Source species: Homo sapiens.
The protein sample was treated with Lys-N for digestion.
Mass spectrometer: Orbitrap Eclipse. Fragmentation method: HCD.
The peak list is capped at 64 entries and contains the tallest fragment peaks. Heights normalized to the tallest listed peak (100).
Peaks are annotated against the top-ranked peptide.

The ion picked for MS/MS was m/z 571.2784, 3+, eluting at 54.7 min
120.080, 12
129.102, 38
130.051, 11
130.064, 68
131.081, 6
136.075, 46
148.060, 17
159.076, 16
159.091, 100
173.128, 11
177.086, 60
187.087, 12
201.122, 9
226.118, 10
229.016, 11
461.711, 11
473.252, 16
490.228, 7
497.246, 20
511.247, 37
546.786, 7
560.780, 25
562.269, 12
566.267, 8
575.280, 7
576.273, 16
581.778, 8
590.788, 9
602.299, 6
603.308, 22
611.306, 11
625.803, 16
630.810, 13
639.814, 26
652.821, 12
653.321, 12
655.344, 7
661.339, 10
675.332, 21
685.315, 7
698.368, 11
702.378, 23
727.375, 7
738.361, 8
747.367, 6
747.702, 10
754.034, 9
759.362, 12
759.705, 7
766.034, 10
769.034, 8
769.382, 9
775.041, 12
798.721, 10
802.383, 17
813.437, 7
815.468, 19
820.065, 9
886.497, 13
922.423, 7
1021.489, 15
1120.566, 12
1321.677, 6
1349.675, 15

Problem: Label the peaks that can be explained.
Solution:
177.086 y2 +SA
759.362 b7
922.423 b8 +Y
461.711 b8(2+)
1021.489 b9 +V
511.247 b9(2+)
1120.566 b10 +V
560.780 b10(2+)
611.306 b11(2+) +T
639.814 b12(2+) +G
1349.675 b13 +A
675.332 b13(2+)
159.076 y2-H2O
120.080 b3-H2O(2+)
602.299 b11-H2O(2+)
630.810 b12-H2O(2+)
173.128 VT-CO internal
201.122 VT internal
136.075 immonium Y
159.091 immonium W

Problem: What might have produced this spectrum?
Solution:
#1 KAGRC[Carbamidomethyl]ADYVVTGAWSA (prob. 0.99)

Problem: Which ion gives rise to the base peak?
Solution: m/z 159.091 = immonium W; the immonium ion of tryptophan.

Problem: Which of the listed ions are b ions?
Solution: b7, b8, b9, b10, b11, b12 and b13.